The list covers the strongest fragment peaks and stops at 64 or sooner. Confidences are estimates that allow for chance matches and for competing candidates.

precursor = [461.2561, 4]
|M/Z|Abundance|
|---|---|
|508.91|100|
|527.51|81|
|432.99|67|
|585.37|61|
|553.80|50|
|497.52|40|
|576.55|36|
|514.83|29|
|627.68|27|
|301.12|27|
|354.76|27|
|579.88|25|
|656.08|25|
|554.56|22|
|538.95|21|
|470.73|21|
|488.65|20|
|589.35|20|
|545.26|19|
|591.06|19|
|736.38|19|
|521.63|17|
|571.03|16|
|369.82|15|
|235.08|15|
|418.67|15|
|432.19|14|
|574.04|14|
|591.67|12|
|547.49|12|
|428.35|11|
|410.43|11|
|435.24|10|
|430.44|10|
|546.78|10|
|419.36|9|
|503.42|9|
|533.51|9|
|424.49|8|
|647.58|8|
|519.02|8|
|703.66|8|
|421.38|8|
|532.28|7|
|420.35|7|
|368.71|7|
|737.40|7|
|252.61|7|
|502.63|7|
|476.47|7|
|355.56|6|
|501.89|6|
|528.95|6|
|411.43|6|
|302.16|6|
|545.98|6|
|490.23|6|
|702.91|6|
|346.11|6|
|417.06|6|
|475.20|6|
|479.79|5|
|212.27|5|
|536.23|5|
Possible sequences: {"DFRIGFIEKAVKHPNA": 0.99}
Modified residues: none
Chemical formula: C85H132N24O22
Calculated monoisotopic mass: 1840.9948 Da
Backbone bonds with an ion: 10 of 15
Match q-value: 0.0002
Species: Schizosaccharomyces pombe
Precursor neutral mass: 1840.995 Da
Order not shown by the fragments: F6-I7, K9-K12, P14-N15
Fragment ions: 235.08 a2, 301.12 y3, 369.82 y10^3 or b9^3, 419.36 b3, 432.99 y8^2, 497.52 y9^2, 527.51 y14^3, 532.28 b4, 553.80 y10^2 or b9^2, 576.55 y15^3, 585.37 b15^3, 589.35 b5 or b10^2, 627.68 y11^2, 656.08 y12^2, 702.91 b12^2, 736.38 y7 or b6

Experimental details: The sample comes from Schizosaccharomyces pombe OY26. Sample conditions: strain: oy26; material: whole cell lysate; extract: in-gel digest with AspN. The digest was prepared with Asp-N. Instrument: LTQ Orbitrap Elite; fragmentation: CID. Low-resolution MS/MS; allow 0.5 m/z on fragment masses.